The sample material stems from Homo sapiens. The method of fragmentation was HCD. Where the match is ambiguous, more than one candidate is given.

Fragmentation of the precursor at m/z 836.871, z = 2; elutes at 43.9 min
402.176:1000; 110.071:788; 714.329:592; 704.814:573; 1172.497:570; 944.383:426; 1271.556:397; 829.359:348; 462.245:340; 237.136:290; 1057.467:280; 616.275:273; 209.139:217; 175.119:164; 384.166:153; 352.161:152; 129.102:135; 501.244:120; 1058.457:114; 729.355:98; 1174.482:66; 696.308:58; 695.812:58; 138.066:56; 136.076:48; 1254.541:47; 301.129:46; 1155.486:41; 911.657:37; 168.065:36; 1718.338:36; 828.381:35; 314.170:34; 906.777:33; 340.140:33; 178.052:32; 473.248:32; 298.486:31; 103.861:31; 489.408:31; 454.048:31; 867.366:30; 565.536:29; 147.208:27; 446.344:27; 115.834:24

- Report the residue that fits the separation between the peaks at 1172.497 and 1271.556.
  It works out to 99.059, which fits valine (V) (residue mass 99.068).

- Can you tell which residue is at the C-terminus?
  R, that is, arginine.

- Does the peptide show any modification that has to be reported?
  Yes, record deamidation on N7.

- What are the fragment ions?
  y1	175.12
y3	462.25
y5	714.33
y6	829.36
y7	944.38
y8	1057.47
y9	1172.50
y10	1271.56
y11++	704.81
b3	402.18
b4	501.24
b5	616.28
b6	729.36
y10-NH3	1254.54
y11-H2O++	695.81
b3-H2O	384.17
a4	473.25
HV-CO internal	209.14
HV internal	237.14
YH internal	301.13
HVD internal	352.16
immonium H	110.07
immonium Y	136.08
y11-H2O++ isotope	696.31

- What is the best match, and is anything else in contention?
  TYHVDIN(+0.98)DHDWTR, probability 99%

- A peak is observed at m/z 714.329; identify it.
  The peak at m/z 714.329 is the ion y5, which here means the last 5 residues (HDWTR), charge 1+.

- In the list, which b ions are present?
  b3, b4, b5 and b6.

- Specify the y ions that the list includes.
  y1, y3, y5, y6, y7, y8, y9, y10 and y11.

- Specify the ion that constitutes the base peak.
  The peak at m/z 402.176 is assigned to b3, which represents the first 3 residues (TYH), charge 1+.